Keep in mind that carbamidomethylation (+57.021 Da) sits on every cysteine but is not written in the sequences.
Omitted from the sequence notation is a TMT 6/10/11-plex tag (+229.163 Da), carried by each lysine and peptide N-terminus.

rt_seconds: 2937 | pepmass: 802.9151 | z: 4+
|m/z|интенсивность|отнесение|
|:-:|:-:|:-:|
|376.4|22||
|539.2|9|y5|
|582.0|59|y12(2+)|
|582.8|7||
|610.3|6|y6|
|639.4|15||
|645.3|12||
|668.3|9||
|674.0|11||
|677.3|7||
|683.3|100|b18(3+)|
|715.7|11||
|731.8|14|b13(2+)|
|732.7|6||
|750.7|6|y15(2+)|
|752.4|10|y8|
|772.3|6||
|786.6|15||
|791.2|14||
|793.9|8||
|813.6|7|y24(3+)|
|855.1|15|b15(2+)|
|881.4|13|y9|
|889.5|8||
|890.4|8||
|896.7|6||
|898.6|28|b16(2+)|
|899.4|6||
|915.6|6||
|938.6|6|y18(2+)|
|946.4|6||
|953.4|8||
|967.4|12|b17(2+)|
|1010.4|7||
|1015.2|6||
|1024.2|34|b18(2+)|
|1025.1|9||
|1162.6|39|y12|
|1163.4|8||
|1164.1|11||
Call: VSAGR(+14.02)GSMSSGLEFVSHNPPSEAAAPPVAR, very low
Neutral mass: 3207.631 Da

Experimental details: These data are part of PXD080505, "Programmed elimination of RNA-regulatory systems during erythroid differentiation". The study covers Homo sapiens and Mus musculus. The sample: material: sorted blood reticulocytes; method: TMT multiplexed, SPS-MS3 with FAIMS; fraction: BPRP fraction 05. Cleavage enzyme: trypsin. For these spectra the fragmentation method was CID. The fragment scans are low resolution (about ±0.5 m/z).